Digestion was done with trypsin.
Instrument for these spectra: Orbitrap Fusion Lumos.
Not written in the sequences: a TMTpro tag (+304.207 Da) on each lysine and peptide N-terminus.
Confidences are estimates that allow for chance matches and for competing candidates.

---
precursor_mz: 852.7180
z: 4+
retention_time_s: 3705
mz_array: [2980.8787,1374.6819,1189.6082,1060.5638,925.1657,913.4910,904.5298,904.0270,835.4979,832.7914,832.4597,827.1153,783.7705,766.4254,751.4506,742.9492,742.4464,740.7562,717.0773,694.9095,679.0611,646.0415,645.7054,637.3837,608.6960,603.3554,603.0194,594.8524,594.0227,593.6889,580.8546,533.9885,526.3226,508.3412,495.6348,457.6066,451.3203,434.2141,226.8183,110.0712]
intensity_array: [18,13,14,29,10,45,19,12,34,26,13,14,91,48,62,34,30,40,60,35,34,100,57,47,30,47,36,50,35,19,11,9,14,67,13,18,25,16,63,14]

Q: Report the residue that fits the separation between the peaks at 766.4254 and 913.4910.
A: The residue matching the gap of 147.0656 is phenylalanine (F), residue mass 147.0684.

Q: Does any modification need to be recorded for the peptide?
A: Negative.

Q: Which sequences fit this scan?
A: GKEQHVTIPAHQVNAEFFEEGK
Est. probability: 0.99
Runners-up: none close

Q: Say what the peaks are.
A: 451.32 -> y1 | 508.34 -> y2 | 637.38 -> y3 | 766.43 -> y4 | 913.49 -> y5 | 1060.56 -> y6 | 1189.61 -> y7 | 1374.68 -> y9 | 526.32 -> b4++ | 594.85 -> b5++ | 694.91 -> b7++ | 751.45 -> b8++ | 835.50 -> b10++ | 904.03 -> b11++ | 603.02 -> b11+++ | 645.71 -> b12+++ | 832.46 -> b17+++ | 742.45 -> b8-H2O++ | 434.21 -> int. PAHQ | 110.07 -> immonium H | 603.36 -> b11+++ isotope | 646.04 -> b12+++ isotope | 742.95 -> b8-H2O++ isotope | 832.79 -> b17+++ isotope | 904.53 -> b11++ isotope

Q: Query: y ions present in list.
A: y1, y2, y3, y4, y5, y6, y7 and y9.

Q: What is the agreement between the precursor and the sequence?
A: With a calculated m/z of 852.7187, the error comes to -0.8 ppm.